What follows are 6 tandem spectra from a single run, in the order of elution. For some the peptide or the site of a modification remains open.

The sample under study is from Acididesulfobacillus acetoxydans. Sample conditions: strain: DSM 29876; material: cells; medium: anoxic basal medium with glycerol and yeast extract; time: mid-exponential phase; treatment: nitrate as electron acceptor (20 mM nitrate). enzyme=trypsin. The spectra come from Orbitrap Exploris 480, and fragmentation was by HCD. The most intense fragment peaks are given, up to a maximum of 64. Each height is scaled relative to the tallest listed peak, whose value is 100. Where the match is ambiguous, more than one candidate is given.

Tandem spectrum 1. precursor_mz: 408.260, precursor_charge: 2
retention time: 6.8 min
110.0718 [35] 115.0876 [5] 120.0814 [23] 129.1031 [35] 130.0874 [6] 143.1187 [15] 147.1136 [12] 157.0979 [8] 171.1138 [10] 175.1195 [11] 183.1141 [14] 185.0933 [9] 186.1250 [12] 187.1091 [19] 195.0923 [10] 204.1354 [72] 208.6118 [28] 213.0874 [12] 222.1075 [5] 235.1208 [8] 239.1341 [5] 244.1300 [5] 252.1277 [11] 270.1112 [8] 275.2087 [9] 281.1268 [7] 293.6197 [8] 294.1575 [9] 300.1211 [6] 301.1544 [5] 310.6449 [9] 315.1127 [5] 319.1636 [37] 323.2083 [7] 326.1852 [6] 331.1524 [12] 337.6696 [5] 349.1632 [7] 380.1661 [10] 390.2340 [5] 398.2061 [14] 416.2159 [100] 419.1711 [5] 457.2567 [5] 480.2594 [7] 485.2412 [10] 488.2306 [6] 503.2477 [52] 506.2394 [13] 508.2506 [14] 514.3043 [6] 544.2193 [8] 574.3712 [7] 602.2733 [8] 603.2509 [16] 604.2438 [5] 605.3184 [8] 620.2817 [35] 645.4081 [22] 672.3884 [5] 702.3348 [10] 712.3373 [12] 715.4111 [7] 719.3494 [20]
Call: unidentified
Measured neutral mass: 814.505 Da
Seems to contain ions of: NPHGVDVSPDGK/3 at m/z 407.87, with 147.11: y1+, 204.14: y2+, 319.16: y3+, 349.16: b3+, 416.22: y4+, 503.25: y5+, 620.28: b6+, 719.35: b7+

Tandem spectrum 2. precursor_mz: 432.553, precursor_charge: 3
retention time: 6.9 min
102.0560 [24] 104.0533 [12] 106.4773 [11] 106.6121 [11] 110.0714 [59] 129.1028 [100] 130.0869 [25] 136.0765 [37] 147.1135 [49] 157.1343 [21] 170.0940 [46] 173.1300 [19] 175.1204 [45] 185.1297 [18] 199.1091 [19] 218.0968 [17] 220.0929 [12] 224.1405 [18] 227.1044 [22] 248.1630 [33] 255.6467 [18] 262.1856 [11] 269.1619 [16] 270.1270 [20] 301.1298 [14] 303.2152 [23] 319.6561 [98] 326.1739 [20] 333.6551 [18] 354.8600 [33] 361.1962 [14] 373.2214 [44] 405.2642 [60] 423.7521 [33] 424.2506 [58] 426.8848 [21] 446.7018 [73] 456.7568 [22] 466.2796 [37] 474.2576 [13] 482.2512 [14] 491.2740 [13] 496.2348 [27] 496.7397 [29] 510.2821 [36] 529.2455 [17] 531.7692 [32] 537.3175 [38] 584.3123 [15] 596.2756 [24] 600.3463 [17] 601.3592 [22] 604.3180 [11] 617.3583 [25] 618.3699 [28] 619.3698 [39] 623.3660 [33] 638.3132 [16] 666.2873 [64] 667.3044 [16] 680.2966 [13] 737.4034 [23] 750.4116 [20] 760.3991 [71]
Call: no confident match
Measured neutral mass: 1294.637 Da

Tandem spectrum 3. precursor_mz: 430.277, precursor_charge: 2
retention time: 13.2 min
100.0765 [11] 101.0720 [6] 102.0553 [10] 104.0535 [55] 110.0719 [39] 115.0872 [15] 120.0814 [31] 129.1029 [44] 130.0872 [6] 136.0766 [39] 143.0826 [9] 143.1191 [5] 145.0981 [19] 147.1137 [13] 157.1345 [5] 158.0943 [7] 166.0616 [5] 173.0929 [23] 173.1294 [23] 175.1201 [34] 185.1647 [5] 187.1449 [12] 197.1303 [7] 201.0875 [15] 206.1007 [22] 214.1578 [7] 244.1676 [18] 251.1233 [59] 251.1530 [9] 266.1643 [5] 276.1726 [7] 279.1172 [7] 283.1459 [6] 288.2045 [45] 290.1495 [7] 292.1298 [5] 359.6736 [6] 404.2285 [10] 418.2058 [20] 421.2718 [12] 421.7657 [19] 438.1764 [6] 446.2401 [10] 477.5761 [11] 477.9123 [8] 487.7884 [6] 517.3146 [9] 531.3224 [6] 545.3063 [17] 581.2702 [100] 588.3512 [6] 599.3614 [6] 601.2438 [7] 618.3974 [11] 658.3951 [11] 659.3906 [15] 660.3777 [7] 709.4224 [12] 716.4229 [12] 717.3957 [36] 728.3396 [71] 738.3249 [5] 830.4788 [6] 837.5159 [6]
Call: unassigned
Measured neutral mass: 858.539 Da

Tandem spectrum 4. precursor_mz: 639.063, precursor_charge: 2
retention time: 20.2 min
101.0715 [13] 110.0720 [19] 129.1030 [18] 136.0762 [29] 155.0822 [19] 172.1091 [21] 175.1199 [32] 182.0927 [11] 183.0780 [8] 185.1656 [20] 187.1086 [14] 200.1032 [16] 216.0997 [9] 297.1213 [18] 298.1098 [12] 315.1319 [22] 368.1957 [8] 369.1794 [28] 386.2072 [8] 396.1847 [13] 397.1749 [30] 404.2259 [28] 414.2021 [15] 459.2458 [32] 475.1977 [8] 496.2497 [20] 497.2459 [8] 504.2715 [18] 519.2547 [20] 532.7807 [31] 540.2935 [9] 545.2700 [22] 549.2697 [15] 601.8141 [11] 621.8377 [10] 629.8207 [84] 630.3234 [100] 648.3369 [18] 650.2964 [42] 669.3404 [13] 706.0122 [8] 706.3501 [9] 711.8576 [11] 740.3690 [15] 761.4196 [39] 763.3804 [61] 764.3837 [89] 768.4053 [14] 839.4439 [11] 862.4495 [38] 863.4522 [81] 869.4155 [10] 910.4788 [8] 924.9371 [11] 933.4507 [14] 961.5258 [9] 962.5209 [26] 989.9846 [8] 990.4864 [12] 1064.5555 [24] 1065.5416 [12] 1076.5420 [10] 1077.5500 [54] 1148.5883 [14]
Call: not identified
Measured neutral mass: 1276.111 Da
Seems to contain ions of: QADVVLMDTAGR/2 at m/z 638.33, with 175.12: y1+, 200.10: b2+, 315.13: b3+, 404.23: y4+, 519.25: y5+, 650.30: y6+, 763.38: y7+, 862.45: y8+, 1076.54: y10+

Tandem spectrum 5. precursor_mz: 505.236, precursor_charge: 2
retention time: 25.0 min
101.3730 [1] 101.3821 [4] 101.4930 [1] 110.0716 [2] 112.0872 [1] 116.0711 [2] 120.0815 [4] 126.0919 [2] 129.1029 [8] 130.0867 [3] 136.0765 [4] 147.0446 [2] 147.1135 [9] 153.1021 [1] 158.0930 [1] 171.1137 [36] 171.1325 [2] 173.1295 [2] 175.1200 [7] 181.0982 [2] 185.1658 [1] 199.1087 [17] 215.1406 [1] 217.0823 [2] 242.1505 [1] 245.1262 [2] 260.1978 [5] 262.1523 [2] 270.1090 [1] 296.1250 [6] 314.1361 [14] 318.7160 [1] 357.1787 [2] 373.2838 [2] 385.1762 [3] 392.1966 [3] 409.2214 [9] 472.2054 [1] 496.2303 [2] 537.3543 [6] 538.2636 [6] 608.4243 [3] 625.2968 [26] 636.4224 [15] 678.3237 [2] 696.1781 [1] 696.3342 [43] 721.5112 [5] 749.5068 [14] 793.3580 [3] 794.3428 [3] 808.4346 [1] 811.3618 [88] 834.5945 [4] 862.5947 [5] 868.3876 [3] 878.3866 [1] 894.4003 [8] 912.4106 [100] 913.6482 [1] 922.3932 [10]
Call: none found
Measured neutral mass: 1008.457 Da

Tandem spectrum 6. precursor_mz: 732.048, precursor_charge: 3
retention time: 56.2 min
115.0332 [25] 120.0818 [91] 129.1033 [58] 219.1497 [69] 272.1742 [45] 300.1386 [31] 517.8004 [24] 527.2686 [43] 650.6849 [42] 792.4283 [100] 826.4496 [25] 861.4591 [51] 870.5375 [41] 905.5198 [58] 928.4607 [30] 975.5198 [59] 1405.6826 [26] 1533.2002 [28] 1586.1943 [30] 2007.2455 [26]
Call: no confident match
Measured neutral mass: 2193.122 Da